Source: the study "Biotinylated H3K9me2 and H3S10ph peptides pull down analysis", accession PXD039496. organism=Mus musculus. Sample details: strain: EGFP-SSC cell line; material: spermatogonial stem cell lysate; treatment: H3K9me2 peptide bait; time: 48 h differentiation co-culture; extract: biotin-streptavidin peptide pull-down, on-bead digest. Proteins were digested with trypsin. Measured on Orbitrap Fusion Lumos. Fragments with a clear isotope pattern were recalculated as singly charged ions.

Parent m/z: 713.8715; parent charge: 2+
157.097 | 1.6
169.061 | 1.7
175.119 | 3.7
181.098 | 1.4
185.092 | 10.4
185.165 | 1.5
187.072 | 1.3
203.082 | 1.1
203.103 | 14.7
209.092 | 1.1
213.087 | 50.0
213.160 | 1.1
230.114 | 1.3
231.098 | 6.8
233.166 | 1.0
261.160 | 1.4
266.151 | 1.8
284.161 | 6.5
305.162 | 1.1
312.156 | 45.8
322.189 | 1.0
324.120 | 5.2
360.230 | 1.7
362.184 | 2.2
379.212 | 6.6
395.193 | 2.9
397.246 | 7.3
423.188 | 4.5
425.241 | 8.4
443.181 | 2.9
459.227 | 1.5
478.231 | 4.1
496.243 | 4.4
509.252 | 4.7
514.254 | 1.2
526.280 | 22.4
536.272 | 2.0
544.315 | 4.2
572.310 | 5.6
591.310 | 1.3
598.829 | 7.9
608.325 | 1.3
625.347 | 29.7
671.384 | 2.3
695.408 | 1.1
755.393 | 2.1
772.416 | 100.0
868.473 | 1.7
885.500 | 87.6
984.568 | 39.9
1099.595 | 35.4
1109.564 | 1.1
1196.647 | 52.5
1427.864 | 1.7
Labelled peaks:
175.119 y1
322.189 y2
379.212 y3
526.280 y4
625.347 y5
772.416 y6
885.500 y7
984.568 y8
1099.595 y9
1196.647 y10
598.829 y10^2
231.098 b2
443.181 b4
305.162 y2-NH3
362.184 y3-NH3
509.252 y4-NH3
608.325 y5-NH3
755.393 y6-NH3
868.473 y7-NH3
213.087 b2-H2O
203.103 a2
185.165 VI-CO internal
213.160 VI internal
233.166 IF-CO internal
261.160 IF internal
312.156 PDV internal
360.230 VIF internal
425.241 PDVI internal
572.310 PDVIF internal
Candidates: {"T[+27.9949]TPDVIFVFGFR": "35%", "TT[+27.9949]PDVIFVFGFR": "35%", "[+27.9949]-TTPDVIFVFGFR": "20%"}
These differ only in where the modification sits.
Organism: Mus musculus
Observed mass: 1425.728 Da